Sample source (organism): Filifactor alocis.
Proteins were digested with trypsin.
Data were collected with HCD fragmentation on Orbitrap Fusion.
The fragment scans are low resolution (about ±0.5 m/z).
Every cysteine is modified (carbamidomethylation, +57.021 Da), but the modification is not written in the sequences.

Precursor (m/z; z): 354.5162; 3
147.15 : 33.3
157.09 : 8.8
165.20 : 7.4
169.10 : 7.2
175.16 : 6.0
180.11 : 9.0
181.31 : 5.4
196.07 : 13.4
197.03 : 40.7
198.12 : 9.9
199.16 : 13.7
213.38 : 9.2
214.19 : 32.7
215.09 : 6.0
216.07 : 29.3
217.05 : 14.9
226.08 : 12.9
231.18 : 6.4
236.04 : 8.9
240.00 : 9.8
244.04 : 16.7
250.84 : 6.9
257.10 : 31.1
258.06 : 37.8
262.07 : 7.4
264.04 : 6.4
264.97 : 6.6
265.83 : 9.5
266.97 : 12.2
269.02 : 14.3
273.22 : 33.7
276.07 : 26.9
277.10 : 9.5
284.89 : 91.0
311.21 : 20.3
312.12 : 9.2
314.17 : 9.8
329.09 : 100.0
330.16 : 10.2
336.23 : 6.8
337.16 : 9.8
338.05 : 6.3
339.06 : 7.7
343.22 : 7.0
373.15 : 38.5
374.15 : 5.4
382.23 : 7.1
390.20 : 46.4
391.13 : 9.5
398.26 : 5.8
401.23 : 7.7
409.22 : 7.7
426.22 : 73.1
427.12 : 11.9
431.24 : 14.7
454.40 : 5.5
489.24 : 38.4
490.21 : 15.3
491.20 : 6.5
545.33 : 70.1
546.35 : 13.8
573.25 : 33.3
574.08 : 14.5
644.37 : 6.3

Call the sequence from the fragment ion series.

The precursor's neutral mass is 1060.527 Da, given m/z 354.5162 and charge 3+.

From a start of water plus a proton (19.018), the y ions read from the C-terminal end:
y1 147.15: +128.13 = K/Q
y2 276.07: +128.92 = E
y3 390.20: +114.13 = N
y4 489.24: +99.04 = V
The last y ion falls 572.29 short of MH+, which corresponds to a gap (residues unknown)

For the b series, read from the N-terminus and start from a proton (1.007):
b 329.09: +328.08 = a gap (residues unknown)
b 426.22: +97.13 = P
b 573.25: +147.03 = F

The steps fix <gap 328.08>PFVNE(K/Q), where a mass stands for residues that they leave open.

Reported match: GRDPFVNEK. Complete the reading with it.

GRD weighs 328.150, for the gap of 328.08.
Calculated mass 1060.530 Da; observed 1060.527 Da.

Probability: 0.99
Ion assignments:
y1	147.15
b3++	165.20
y2	276.07
b3	329.09
b6++	337.16
y3	390.20
y3 13C	391.13
b4	426.22
b4 13C	427.12
y4	489.24
y4 13C	490.21
b5	573.25
b5 13C	574.08